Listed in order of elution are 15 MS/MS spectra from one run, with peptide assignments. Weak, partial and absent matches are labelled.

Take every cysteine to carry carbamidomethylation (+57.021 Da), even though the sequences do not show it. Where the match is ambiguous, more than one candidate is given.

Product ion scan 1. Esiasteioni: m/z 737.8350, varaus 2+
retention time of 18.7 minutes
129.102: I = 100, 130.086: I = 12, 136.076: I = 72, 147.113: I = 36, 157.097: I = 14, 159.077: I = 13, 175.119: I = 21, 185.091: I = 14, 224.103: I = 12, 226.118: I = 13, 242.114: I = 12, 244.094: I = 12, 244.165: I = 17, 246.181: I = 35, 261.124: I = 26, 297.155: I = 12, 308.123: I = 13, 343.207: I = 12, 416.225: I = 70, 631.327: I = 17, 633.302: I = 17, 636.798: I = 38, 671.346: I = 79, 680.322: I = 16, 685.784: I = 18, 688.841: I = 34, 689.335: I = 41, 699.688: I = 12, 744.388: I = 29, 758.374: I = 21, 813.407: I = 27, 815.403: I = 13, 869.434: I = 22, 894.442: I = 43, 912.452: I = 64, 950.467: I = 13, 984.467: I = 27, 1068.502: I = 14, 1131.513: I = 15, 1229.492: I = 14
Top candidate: SPLEHS[Phospho]PSQADVK, 99%
Cleavages seen: 4 of 12
From protein: Voltage-gated delayed rectifier potassium channel KCNH5 (Kcnh5, Q920E3)
Protein positions: 883-895
Taxon: Mus musculus
Annotated peaks:
129.102: y1-H2O
130.086: y1-NH3
147.113: y1
157.097: a2
185.091: b2
246.181: y2
633.302: b6-H3PO4
688.841: parent-H3PO4^2
744.388: y7
813.407: y8-H3PO4
950.467: y9-H3PO4
1131.513: b11-H3PO4
1229.492: b11

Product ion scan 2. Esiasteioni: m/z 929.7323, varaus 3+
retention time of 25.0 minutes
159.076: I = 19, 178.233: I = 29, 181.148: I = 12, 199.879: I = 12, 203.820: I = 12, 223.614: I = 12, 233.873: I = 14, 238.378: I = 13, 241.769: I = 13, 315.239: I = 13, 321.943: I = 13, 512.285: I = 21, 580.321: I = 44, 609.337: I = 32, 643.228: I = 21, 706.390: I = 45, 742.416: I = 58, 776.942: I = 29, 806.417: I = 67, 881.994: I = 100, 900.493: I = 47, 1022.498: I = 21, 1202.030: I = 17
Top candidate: SAEPT[Phospho]REPGAEAESGSESEPEPGPGPR, 25% or SAEPTREPGAEAES[Phospho]GSESEPEPGPGPR, 15% or SAEPTREPGAEAESGS[Phospho]ESEPEPGPGPR, 15% or S[Phospho]AEPTREPGAEAESGSESEPEPGPGPR, 5%
Localization is not certain.
Annotated peaks (first sequence):
159.076: b2
580.321: y6
806.417: y8
1022.498: y10
1202.030: y23^2

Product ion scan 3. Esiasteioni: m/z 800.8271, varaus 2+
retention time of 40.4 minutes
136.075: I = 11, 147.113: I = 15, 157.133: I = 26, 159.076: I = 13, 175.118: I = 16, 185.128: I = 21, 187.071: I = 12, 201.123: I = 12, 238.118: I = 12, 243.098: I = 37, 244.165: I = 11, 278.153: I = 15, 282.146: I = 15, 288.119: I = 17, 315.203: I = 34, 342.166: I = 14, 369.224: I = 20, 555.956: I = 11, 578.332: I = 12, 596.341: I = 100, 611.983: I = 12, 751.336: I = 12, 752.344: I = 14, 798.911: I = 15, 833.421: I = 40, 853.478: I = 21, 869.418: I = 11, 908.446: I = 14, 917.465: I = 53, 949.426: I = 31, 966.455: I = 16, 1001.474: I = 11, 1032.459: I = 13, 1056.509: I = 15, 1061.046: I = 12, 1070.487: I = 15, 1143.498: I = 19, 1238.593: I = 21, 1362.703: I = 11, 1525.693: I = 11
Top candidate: [Acetyl]-AEVET[Phospho]PTGAETDMK, 99%
Cleavages seen: 6 of 13
From protein: Transmembrane protein 222 (Tmem222, Q8BVA2)
Protein positions: 22-35
Taxon: Mus musculus
Annotated peaks:
147.113: y1
243.098: b2
278.153: y2
342.166: b3
751.336: y7
752.344: b7-H3PO4
949.426: y9
1032.459: y10-H3PO4

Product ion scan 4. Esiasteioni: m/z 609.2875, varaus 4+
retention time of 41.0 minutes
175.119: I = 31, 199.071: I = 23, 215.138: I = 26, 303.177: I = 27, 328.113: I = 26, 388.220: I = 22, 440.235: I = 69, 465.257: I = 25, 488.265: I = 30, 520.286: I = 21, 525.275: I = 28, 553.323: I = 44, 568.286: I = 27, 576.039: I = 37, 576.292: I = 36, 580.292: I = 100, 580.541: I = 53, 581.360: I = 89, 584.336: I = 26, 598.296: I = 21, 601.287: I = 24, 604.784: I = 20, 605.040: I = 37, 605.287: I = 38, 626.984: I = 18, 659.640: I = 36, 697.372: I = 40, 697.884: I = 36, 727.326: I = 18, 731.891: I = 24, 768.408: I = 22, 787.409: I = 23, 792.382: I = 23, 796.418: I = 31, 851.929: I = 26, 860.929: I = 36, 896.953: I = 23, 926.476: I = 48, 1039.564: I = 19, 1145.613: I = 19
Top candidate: QSELSAEES[Phospho]PEKLGTSQLHQR, 99%
Cleavages seen: 10 of 20
From protein: Coiled-coil domain-containing protein 93 (Ccdc93, Q7TQK5)
Protein positions: 297-317
Taxon: Mus musculus
Annotated peaks:
175.119: y1
199.071: b2-NH3
303.177: y2
328.113: b3-NH3
440.235: y3
465.257: y12^3
520.286: y9^2
553.323: y4
584.336: y10^2
604.784: parent-H2O^4
605.040: parent-H2O^4+i
605.287: parent-H2O^4+2i
659.640: y17^3
697.372: y12^2
727.326: b7-H2O
731.891: y13-H3PO4^2
768.408: y6
796.418: y14-H3PO4^2
860.929: y15-H3PO4^2
926.476: y8
1039.564: y9

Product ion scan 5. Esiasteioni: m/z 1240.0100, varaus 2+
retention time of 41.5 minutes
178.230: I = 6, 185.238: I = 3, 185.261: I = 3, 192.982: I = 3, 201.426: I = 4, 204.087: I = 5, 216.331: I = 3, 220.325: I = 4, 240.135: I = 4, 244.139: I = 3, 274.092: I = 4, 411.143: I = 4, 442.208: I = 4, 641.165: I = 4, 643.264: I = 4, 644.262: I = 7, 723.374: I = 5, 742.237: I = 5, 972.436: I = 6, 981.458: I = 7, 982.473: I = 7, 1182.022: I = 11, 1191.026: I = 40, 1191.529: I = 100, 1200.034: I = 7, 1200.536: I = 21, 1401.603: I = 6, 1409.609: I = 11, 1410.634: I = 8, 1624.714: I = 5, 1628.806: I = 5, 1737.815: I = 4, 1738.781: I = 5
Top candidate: SRS[Phospho]ESDLSQPESDEEGYALSGR, 65% or SRSES[Phospho]DLSQPESDEEGYALSGR, 10% or S[Phospho]RSESDLSQPESDEEGYALSGR, 10%
Localization is not certain.
From protein: HECT-type E3 ubiquitin transferase (Herc1, E9PZP8)
Protein positions: 1510-1531
Taxon: Mus musculus
Annotated peaks (first sequence):
244.139: b2
644.262: b6-H3PO4
723.374: y7
742.237: b6
972.436: b9-H3PO4
981.458: y9
1191.026: parent-H3PO4^2
1191.529: parent-H3PO4^2+i
1409.609: y13
1624.714: y15

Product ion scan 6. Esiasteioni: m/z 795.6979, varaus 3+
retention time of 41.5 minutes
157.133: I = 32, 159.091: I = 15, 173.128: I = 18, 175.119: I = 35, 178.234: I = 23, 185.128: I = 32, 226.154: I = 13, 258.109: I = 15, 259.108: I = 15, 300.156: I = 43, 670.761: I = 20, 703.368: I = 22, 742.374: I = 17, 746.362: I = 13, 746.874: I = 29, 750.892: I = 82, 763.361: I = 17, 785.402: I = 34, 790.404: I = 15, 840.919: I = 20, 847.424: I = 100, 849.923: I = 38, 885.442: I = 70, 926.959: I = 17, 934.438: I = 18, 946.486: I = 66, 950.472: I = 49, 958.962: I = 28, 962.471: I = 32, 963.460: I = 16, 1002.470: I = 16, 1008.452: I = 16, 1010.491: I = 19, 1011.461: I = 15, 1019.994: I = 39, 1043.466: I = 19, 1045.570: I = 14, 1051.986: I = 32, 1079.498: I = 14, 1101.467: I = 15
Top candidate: LADAM[Oxidation]AES[Phospho]PSRDVVGSGTELQR, 99%
Cleavages seen: 10 of 21
From protein: BCAS3 microtubule associated cell migration factor (Bcas3, Q8CCN5)
Protein positions: 862-883
Taxon: Mus musculus
Annotated peaks:
157.133: a2
175.119: y1
185.128: b2
258.109: int ADA
300.156: b3
670.761: b12^2
703.368: y6
742.374: y14-NH3^2
750.892: y14^2
785.402: y15-H3PO4^2
790.404: y7
847.424: y8
849.923: y16-H3PO4^2
885.442: y17-H3PO4^2
934.438: y17^2
946.486: y9
958.962: y18-H3PO4^2
1011.461: y19-CH4SO^2
1043.466: y19^2
1045.570: y10
1051.986: y20-H3PO4^2

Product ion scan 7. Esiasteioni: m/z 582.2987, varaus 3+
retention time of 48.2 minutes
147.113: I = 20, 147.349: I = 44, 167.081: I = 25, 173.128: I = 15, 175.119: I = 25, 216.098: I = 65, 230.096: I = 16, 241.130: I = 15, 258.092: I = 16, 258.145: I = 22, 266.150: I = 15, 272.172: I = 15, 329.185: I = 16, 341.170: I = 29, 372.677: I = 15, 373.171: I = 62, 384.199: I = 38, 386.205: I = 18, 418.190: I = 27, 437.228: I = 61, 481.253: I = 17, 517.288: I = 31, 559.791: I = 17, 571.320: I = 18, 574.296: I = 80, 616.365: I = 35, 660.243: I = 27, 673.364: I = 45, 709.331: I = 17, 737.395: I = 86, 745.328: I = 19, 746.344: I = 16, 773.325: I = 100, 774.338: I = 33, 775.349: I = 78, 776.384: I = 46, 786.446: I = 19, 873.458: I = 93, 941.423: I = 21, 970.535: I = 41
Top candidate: SRAS[Phospho]PPVPSLVGTSGPR, 85% or S[Phospho]RASPPVPSLVGTSGPR, 15%
Localization is not certain.
Cleavages seen: 6 of 16
From protein: Delphilin (Grid2ip, Q0QWG9)
Protein positions: 569-585
Taxon: Mus musculus
Annotated peaks (first sequence):
175.119: y1
241.130: b5-H3PO4^2
258.145: int VGT
272.172: y2
384.199: b4-H3PO4
481.253: b5-H3PO4
574.296: y6
673.364: y7
775.349: b7
786.446: y8
941.423: b9-H2O
970.535: y10

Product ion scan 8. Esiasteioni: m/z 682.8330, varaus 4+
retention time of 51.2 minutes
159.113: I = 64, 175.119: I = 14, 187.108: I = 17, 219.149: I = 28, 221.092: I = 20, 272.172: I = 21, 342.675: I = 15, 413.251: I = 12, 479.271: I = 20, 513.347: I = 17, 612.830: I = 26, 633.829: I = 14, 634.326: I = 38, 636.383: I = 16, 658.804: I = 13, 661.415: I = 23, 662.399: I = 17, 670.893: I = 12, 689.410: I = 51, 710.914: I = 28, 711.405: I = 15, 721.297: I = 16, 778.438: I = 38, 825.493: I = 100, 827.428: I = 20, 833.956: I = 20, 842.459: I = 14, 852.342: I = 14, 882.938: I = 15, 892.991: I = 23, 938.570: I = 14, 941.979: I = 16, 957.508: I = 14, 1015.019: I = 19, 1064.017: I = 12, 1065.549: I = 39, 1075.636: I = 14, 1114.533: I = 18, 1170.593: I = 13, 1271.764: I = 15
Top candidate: RAPPGPLPPAAS[Phospho]PGPPAAS[Phospho]PPAAPSSPR, 25% or RAPPGPLPPAAS[Phospho]PGPPAASPPAAPSS[Phospho]PR, 15% or RAPPGPLPPAAS[Phospho]PGPPAASPPAAPS[Phospho]SPR, 5% or RAPPGPLPPAASPGPPAAS[Phospho]PPAAPSS[Phospho]PR, 5%
Localization is not certain.
Annotated peaks (first sequence):
175.119: y1
272.172: y2
479.271: b5
661.415: a7
689.410: b7

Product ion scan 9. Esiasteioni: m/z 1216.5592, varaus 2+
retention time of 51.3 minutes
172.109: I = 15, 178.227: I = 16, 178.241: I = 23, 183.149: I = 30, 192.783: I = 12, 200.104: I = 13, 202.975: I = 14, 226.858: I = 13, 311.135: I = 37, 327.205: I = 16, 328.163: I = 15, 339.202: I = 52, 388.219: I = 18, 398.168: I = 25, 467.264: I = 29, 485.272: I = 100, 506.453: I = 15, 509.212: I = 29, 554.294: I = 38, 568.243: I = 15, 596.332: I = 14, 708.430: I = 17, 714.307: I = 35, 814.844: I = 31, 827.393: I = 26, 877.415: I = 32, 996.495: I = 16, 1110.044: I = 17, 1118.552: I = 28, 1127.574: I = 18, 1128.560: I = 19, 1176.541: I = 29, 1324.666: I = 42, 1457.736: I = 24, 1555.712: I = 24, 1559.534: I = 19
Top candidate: ACTLELGPHQS[Phospho]PALPKS[Phospho]PPGSK, 50% or ACT[Phospho]LELGPHQSPALPKS[Phospho]PPGSK, 10%
Localization is not certain.
Annotated peaks (first sequence):
388.219: y4
467.264: y5-H2O
485.272: y5
554.294: y6-H3PO4
877.415: y8
1176.541: b11-H3PO4
1457.736: b14-H3PO4
1555.712: b14

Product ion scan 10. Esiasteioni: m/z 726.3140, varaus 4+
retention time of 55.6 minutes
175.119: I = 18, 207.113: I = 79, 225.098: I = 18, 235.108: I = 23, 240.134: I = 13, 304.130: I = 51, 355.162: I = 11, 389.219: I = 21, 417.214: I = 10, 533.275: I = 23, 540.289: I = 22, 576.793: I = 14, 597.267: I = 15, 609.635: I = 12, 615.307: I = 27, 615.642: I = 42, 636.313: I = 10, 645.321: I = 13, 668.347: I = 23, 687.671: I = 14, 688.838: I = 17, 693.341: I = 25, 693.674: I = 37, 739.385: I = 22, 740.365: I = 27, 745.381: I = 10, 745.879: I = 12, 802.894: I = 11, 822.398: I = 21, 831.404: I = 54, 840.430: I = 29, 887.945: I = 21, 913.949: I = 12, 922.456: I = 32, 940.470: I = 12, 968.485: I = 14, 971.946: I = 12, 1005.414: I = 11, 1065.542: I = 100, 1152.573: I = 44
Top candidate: ALY[Phospho]LEPSDGVSPTQETGEAQSQDDER, 30% or ALYLEPSDGVSPTQETGEAQS[Phospho]QDDER, 15% or ALYLEPSDGVS[Phospho]PTQETGEAQSQDDER, 5%
Localization is not certain.
Annotated peaks (first sequence):
175.119: y1

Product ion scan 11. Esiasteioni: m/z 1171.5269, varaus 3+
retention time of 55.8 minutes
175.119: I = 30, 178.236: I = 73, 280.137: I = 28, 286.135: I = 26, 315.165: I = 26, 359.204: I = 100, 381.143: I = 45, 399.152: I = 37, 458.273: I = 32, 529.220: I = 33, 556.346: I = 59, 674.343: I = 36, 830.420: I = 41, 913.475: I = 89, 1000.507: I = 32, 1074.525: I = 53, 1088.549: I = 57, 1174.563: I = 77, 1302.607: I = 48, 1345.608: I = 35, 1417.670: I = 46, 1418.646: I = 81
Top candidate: SSLGDPTS[Phospho]PSQLGCGAGSDLKDGASSSPAASEVPSR, 40% or SSLGDPTSPSQLGCGAGS[Phospho]DLKDGASSSPAASEVPSR, 15% or SSLGDPTSPS[Phospho]QLGCGAGSDLKDGASSSPAASEVPSR, 10% or S[Phospho]SLGDPTSPSQLGCGAGSDLKDGASSSPAASEVPSR, 5%
Localization is not certain.
Annotated peaks (first sequence):
175.119: y1
359.204: y3
458.273: y4
674.343: y6
913.475: y9
1000.507: y10
1174.563: y12
1302.607: y14
1417.670: y15

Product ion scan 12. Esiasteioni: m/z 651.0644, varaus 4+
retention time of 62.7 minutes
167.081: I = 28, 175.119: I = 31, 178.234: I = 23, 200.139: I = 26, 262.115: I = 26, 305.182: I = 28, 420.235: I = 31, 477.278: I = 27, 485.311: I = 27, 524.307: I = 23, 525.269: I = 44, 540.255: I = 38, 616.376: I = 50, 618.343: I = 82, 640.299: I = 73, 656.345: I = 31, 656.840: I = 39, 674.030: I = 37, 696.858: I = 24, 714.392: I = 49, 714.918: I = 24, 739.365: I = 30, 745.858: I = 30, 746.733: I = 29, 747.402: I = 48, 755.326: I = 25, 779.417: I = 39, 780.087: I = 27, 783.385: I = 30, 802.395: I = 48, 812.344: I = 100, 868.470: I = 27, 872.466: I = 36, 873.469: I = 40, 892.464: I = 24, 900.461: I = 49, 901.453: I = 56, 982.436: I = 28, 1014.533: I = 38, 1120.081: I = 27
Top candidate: FNAKPGVIDS[Phospho]KGDIPGLGDDGYGTK, 90%
Cleavages seen: 9 of 24
From protein: Disks large homolog 2 (Dlg2, Q91XM9)
Protein positions: 615-639
Taxon: Mus musculus
Annotated peaks:
262.115: b2
305.182: y3
525.269: y5
540.255: y11^2
640.299: y6
656.345: b13-H3PO4^2
714.392: b7
755.326: y7
812.344: y8
982.436: y10

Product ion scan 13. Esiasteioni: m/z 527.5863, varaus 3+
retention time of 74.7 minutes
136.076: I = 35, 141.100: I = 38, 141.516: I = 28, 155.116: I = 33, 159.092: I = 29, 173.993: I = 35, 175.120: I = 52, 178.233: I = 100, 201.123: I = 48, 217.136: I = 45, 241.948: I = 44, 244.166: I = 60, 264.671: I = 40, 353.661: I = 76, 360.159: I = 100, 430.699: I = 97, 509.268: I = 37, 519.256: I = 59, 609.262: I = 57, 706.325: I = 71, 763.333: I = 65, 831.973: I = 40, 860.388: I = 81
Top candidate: IDMIFTPGPPST[Phospho]PK, 75% or IDMIFTPGPPS[Phospho]TPK, 15%
Localization is not certain.
From protein: Potassium voltage-gated channel subfamily KQT member 3 (Kcnq3, Q8K3F6)
Protein positions: 569-582
Taxon: Mus musculus
Annotated peaks (first sequence):
201.123: a2
244.166: y2
353.661: y6^2
360.159: b3
430.699: y8^2
609.262: y5
706.325: y6
763.333: y7
860.388: y8

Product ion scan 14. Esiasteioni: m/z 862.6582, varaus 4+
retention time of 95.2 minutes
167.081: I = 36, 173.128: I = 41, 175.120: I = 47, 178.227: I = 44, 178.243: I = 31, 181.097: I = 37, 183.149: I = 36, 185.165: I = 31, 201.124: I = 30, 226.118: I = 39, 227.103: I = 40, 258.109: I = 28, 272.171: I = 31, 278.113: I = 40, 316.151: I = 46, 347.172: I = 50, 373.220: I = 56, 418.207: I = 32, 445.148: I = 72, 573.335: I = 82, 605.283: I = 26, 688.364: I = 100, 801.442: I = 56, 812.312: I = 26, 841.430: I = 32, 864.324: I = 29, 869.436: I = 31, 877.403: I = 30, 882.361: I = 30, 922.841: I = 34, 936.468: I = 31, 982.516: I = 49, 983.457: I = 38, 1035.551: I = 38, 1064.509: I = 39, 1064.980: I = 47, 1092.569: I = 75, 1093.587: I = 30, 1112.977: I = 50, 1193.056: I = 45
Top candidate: RGSWDS[Phospho]LPDTSSTDRLDSVSIGSFLDTVTPR, 55% or RGS[Phospho]WDSLPDTSSTDRLDSVSIGSFLDTVTPR, 30%
Localization is not certain.
From protein: Leucine rich adaptor protein 1 (Lurap1, Q9D6I9)
Protein positions: 124-154
Taxon: Mus musculus
Annotated peaks (first sequence):
175.120: y1
272.171: y2
316.151: int LDS
373.220: y3
573.335: y5
688.364: y6
801.442: y7
882.361: b7
1035.551: y9
1092.569: y10
1112.977: b20-H2O^2

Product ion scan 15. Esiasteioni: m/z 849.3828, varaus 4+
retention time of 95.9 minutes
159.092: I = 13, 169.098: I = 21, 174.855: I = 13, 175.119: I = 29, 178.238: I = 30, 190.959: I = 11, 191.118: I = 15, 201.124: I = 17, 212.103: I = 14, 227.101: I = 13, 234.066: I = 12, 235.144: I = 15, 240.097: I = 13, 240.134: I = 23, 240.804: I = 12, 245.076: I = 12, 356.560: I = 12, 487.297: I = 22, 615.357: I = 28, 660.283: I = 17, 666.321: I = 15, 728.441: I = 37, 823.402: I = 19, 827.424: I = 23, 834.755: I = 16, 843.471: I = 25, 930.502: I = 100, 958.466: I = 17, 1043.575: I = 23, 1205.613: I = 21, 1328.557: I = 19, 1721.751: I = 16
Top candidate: TS[Phospho]SGSDTDIYSFHSATEQEDLLSDIQQAIR, 10% or TSS[Phospho]GSDTDIYSFHSATEQEDLLSDIQQAIR, 10% or TSSGS[Phospho]DTDIYSFHSATEQEDLLSDIQQAIR, 10% or TSSGSDTDIYS[Phospho]FHSATEQEDLLSDIQQAIR, 5%
Localization is not certain.
Annotated peaks (first sequence):
175.119: y1
487.297: y4
615.357: y5
728.441: y6
843.471: y7
930.502: y8
1043.575: y9

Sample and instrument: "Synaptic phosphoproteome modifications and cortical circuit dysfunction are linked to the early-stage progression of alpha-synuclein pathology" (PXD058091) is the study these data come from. The sample analysed here came from Mus musculus. Sample details: strain: C57; material: sensorimotor cortex homogenate; treatment: alpha-synuclein preformed fibrils; time: 3 months post-injection; extract: phosphopeptide enrichment (PolyMAC). Cleavage enzyme: trypsin. Spectra were recorded on Orbitrap Fusion Lumos using HCD fragmentation.